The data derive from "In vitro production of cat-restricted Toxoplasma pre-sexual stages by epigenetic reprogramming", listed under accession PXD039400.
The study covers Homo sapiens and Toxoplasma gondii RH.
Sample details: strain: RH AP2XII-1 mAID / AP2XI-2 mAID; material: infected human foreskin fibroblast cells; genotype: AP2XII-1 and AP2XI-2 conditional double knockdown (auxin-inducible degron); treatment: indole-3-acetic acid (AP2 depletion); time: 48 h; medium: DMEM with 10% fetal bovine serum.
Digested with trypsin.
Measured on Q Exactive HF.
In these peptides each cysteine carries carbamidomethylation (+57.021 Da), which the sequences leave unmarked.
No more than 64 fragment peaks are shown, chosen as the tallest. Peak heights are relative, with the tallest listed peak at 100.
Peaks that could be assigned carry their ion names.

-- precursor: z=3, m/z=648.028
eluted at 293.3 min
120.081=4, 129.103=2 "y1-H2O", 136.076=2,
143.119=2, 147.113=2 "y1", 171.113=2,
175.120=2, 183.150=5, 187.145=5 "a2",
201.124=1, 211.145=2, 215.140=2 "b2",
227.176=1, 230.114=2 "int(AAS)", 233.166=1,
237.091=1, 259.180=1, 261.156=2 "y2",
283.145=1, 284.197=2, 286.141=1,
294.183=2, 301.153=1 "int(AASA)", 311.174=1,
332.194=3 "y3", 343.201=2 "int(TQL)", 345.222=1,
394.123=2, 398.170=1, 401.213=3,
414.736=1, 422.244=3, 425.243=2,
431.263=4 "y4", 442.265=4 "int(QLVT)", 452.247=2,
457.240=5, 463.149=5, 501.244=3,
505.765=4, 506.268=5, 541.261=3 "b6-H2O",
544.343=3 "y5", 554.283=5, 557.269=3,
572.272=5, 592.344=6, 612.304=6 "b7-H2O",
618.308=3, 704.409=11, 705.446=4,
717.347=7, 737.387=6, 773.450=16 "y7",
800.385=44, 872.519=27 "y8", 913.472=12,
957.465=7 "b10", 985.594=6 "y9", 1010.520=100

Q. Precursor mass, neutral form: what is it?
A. 1941.062 Da = 3 × (m/z − 1.00728).

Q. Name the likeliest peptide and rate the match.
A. TLDAASAAQQLVTQLVANK (firm, 99%)
Probable co-eluting peptide: GLLPILDDYFK (2+, m/z 647.36): b2 171.113, b3 284.197, y2 294.183, y4 572.272, y6 800.385, y7 913.472, y8 1010.520